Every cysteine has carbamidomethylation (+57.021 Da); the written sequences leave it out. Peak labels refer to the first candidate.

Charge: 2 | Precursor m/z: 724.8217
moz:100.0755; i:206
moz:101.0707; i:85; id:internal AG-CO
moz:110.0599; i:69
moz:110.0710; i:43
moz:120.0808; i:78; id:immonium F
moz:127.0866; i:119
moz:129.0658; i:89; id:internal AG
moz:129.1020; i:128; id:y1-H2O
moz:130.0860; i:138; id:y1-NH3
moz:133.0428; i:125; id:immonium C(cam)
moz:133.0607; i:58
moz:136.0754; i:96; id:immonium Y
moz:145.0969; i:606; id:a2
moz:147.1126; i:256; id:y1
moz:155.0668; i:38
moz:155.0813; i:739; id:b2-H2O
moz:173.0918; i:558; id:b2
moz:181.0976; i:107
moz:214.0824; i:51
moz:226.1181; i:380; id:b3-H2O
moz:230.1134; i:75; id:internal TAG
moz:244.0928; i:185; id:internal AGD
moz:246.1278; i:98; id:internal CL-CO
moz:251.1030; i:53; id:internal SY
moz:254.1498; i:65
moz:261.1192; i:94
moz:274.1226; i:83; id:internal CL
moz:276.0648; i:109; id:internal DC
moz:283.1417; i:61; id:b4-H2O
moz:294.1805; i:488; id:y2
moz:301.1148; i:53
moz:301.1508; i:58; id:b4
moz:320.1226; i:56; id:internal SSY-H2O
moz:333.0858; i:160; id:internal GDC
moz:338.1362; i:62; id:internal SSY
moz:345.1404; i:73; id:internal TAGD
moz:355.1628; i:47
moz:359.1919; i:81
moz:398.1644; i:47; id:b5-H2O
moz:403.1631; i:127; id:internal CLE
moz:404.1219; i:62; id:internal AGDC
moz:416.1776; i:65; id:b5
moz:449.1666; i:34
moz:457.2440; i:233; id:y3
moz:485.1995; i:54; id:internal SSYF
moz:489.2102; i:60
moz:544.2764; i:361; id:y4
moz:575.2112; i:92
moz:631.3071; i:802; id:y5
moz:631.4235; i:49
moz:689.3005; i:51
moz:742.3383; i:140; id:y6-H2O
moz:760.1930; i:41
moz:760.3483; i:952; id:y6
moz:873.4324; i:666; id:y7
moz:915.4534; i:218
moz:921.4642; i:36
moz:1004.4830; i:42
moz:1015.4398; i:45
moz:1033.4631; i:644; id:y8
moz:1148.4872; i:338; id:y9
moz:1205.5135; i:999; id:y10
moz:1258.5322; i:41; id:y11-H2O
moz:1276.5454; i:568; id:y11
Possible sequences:
#1 ATAGDCLESSYFK, probability 99%
Chemical formula: C62H93N15O23S | Matched intensity: 87% | Cleavages seen: 11 of 12 | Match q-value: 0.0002

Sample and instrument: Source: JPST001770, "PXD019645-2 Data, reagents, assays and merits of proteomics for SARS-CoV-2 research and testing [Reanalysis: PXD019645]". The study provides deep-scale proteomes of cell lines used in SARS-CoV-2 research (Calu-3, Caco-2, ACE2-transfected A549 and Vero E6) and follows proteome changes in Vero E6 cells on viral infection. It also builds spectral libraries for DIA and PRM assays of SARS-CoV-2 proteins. Enzymatic digestion was performed using trypsin. Spectra were acquired on Orbitrap Fusion Lumos.